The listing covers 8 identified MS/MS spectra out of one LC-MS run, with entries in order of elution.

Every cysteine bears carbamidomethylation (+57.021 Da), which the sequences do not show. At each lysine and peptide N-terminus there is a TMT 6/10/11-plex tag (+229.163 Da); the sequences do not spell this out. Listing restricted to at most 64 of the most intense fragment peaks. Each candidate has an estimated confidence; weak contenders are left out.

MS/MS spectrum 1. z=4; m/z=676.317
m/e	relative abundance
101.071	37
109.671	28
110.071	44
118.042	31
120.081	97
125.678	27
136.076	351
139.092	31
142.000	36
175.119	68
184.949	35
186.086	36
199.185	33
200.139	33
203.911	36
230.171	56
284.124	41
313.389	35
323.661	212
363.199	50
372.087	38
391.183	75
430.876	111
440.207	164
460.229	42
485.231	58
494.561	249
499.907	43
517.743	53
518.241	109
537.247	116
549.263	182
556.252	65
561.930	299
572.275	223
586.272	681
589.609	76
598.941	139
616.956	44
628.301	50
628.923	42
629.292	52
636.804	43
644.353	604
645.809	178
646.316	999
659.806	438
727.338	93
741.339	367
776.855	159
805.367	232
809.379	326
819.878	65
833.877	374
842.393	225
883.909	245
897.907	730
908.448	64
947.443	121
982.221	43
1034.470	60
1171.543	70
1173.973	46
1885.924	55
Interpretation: TREEECHFYAGGQVYPGETSR
Posterior probability: 99%
Monoisotopic mass: 2701.2394 Da; Protein: thioredoxin-dependent peroxiredoxin (PRDX4, A0ABI7W0Z5)
Explained peaks: imm. Q at 101.07 | imm. H at 110.07 | imm. F at 120.08 | imm. Y at 136.08 | y1 at 175.12 | internal GQ at 186.09 | whole tag at 230.17 | internal PGE at 284.12 | y6++ at 323.66 | y3 at 363.20 | b7+++ at 391.18 | b8+++ at 440.21 | b9+++ at 494.56 | b6++ at 517.74 | b10+++ at 518.24 | b11+++ at 537.25 | y5 at 549.26 | b12+++ at 556.25 | b7++ at 586.27 | b13+++ at 598.94 | y6-H2O at 628.30 | y6-NH3 at 629.29 | y6 at 646.32 | b8++ at 659.81 | b9++ at 741.34 | b10++ at 776.86 | b11++ at 805.37 | y7 at 809.38 | b12++ at 833.88 | b13++ at 897.91 | y8 at 908.45 | b14++ at 947.44 | b6 at 1034.47 | b7 at 1171.54

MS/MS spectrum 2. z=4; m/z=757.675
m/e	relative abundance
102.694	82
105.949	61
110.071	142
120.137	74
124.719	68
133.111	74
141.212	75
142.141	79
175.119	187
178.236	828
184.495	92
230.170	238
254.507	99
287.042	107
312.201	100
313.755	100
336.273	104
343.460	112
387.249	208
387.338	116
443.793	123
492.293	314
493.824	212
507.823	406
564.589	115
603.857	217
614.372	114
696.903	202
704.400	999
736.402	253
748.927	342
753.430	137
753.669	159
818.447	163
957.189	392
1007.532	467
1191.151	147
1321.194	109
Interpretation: GKELQPGSHVQSDKEIDAFVR
Posterior probability: 90%
Monoisotopic mass: 3026.6758 Da; Protein: Choline dehydrogenase (CHDH, A0ABI7ZAN6)
Explained peaks: imm. H at 110.07 | y1 at 175.12 | whole tag at 230.17 | b3++ at 387.25 | b4++ at 443.79 | y4 at 492.29 | b5++ at 507.82 | y8++ at 603.86 | b9++ at 696.90 | y12++ at 818.45 | y16++ at 1007.53

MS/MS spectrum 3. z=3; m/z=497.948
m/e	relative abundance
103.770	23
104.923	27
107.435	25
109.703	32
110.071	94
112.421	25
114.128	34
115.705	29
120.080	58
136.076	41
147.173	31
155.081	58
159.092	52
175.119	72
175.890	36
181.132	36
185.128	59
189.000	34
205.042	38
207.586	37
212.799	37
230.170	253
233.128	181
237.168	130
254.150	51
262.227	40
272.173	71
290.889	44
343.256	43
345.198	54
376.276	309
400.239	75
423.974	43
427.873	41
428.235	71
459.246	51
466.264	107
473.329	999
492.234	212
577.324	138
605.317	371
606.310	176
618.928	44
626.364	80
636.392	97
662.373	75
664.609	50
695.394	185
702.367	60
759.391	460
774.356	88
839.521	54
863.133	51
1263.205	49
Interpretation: DM(+15.99)LPGPYPK
Posterior probability: 99%
Monoisotopic mass: 1490.8209 Da; Protein: Complex I-ASHI (NMRK1, A0ABI7YWV1)
Explained peaks: imm. Y at 136.08 | internal PG at 155.08 | whole tag at 230.17 | y2++ at 237.17 | b1 at 345.20 | y1 at 376.28 | b2-CH4SO at 428.24 | y2 at 473.33 | b2 at 492.23 | a3 at 577.32 | b3 at 605.32 | y3 at 636.39 | b5-CH4SO at 695.39 | b4 at 702.37 | b5 at 759.39

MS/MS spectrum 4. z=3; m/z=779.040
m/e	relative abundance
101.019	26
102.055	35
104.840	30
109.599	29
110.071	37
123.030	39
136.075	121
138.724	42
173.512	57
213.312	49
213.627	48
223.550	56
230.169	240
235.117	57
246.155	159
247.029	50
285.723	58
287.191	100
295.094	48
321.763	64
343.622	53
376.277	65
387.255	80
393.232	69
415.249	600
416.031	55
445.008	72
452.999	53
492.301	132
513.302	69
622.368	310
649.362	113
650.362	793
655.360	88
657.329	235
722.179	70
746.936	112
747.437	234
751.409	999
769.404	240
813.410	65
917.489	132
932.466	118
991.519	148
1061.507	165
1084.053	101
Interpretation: YVYNYEAESSSGVPGAADAR
Posterior probability: 90%
Monoisotopic mass: 2334.0967 Da; Protein: Vitellogenin domain-containing protein (APOB, A0ABI7X5H2)
Explained peaks: imm. E at 102.06 | imm. Y at 136.08 | whole tag at 230.17 | y2 at 246.16 | b1 at 393.23 | b2 at 492.30 | b3 at 655.36 | y7 at 657.33 | b4 at 769.40 | y9 at 813.41 | b5 at 932.47 | b6 at 1061.51

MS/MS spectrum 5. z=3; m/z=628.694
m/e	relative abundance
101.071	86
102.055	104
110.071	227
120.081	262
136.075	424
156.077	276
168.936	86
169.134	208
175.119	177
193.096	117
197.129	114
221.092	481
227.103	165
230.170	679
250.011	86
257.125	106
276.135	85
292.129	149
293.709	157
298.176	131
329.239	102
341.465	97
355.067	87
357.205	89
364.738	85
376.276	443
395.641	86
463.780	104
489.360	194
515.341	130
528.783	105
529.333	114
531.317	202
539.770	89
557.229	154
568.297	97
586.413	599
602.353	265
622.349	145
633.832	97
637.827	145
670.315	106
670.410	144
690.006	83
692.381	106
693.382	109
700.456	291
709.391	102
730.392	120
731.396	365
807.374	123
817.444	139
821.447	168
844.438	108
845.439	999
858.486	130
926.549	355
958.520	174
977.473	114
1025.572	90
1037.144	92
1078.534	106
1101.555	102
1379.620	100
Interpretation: VMAAENIPENPLK
Posterior probability: 99%
Monoisotopic mass: 1883.0592 Da; Protein: Signal transducer and activator of transcription (STAT1, A0ABI7ZKF4)
Explained peaks: imm. E at 102.06 | whole tag at 230.17 | y3++ at 293.71 | b1 at 329.24 | y1 at 376.28 | y6++ at 463.78 | y2 at 489.36 | b3 at 531.32 | y3 at 586.41 | b4 at 602.35 | y4 at 700.46 | b5 at 731.40 | a6 at 817.44 | b6 at 845.44 | y6 at 926.55 | b7 at 958.52

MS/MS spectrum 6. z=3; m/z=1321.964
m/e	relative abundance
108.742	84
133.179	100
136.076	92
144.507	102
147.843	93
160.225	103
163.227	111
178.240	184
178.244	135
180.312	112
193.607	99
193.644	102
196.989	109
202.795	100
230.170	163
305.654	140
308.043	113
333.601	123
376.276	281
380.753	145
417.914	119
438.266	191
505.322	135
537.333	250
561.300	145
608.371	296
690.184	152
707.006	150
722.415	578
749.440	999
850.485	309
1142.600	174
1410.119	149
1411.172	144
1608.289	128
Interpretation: AHVANPSGASTECFVTDNADGTYQVEYTPFEK
Posterior probability: 90%
Monoisotopic mass: 3962.8675 Da; Protein: Calponin-homology (CH) domain-containing protein (FLNB, A0ABI7YC43)
Explained peaks: imm. Y at 136.08 | whole tag at 230.17 | y1 at 376.28 | b2 at 438.27 | y2 at 505.32 | b3 at 537.33 | b10++ at 561.30 | b4 at 608.37 | b5 at 722.42 | y4 at 749.44 | y5 at 850.49 | y7 at 1142.60

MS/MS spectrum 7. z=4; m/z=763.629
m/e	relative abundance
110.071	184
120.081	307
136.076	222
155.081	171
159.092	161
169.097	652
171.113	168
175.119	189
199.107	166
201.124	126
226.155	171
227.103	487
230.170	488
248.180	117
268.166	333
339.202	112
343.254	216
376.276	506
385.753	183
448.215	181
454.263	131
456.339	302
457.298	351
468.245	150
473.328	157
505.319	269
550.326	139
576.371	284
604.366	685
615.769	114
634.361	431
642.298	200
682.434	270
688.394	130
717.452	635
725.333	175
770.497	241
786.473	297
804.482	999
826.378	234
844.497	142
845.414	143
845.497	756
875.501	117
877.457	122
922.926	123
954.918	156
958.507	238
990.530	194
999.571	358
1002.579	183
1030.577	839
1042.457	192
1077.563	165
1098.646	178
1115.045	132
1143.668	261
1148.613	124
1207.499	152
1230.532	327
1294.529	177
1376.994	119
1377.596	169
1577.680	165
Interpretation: LNFLSPELPAVAEFSTSETM(+15.99)GHSADR
Posterior probability: 90%
Monoisotopic mass: 3050.4858 Da; Protein: Trifunctional enzyme subunit beta, mitochondrial (HADHB, A0ABI7XL76)
Explained peaks: imm. H at 110.07 | imm. F at 120.08 | y1 at 175.12 | whole tag at 230.17 | internal PAV at 268.17 | internal PAVA at 339.20 | b1 at 343.25 | y4 at 448.22 | b2 at 457.30 | internal PAVAE at 468.25 | a3 at 576.37 | b3 at 604.37 | y6 at 642.30 | b4 at 717.45 | y7-CH4SO at 725.33 | b5-H2O at 786.47 | b5 at 804.48 | y8-CH4SO at 826.38 | y18-CH4SO++ at 922.93 | y18++ at 954.92 | a7 at 1002.58 | b7 at 1030.58 | y10-CH4SO at 1042.46 | b8 at 1143.67 | y11 at 1207.50 | y12-CH4SO at 1230.53 | y12 at 1294.53 | y13-CH4SO at 1377.60 | y15-CH4SO at 1577.68

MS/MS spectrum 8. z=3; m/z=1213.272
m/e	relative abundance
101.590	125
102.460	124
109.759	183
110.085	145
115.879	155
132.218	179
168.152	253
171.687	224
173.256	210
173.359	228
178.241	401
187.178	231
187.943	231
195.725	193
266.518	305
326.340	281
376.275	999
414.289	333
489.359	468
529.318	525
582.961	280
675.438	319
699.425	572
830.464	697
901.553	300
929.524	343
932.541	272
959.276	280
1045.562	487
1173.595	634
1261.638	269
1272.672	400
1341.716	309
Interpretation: ALDIGMVDEVLQSSGETECLEEAQEWLK
Posterior probability: 90%
Monoisotopic mass: 3636.7945 Da; Protein: Ethylmalonyl-CoA decarboxylase (ECHDC1, A0ABI7XGP5)
Explained peaks: y1 at 376.28 | b2 at 414.29 | y2 at 489.36 | b3 at 529.32 | y3 at 675.44 | b5 at 699.43 | b6 at 830.46 | b7 at 929.52 | y5 at 932.54 | b9 at 1173.60 | b10 at 1272.67

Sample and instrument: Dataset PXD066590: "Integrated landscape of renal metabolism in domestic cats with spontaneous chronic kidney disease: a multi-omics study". The biological material was derived from Felis catus. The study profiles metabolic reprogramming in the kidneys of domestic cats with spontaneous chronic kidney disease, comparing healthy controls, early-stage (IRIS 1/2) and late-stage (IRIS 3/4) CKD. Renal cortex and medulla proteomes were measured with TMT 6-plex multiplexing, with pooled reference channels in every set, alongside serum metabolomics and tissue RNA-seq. Experimental condition: material: kidney medulla. Peptides were generated by digestion with trypsin. Mass spectrometer used: Orbitrap Fusion Lumos.